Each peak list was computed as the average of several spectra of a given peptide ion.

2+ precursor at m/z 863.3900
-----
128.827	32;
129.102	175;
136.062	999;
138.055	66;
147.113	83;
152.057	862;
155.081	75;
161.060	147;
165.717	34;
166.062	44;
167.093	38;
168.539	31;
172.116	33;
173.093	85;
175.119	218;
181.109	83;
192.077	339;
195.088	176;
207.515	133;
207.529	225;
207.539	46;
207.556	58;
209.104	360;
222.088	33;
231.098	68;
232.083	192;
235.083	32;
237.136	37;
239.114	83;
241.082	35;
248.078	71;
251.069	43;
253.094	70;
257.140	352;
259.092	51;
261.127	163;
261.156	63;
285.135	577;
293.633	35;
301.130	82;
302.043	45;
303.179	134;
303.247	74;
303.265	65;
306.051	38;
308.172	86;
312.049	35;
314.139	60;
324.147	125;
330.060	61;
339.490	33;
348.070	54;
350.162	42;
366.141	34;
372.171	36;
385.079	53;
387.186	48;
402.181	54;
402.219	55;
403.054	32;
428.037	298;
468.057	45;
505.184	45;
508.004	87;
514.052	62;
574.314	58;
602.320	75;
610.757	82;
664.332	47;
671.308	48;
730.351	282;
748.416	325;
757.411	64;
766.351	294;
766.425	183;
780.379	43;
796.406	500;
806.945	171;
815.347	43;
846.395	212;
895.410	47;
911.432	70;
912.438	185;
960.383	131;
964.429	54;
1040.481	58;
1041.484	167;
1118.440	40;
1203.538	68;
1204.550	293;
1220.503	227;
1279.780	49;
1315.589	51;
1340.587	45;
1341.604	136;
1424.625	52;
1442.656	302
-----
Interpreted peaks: 175.119 [y1], 303.179 [y2], 602.320 [y5], 796.406 [y7], 911.432 [y8], 1040.481 [y9], 1203.538 [y10], 1340.587 [y11], 285.135 [b2], 815.347 [b6], 1424.625 [y12-NH3], 257.140 [a2]
Sequence: HFTHYEN(+0.98)GHAVEQR
Assignment confidence: very high
Modified residues: deamidation on N7
Chemical formula: C75H104N24O24
Calculated monoisotopic mass: 1724.7655 Da
Backbone bonds with an ion: 9 of 13
Order not shown by the fragments: H1-F2, G8-H9, A10-E12

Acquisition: Sample organism: Escherichia coli. Fragmentation type: HCD.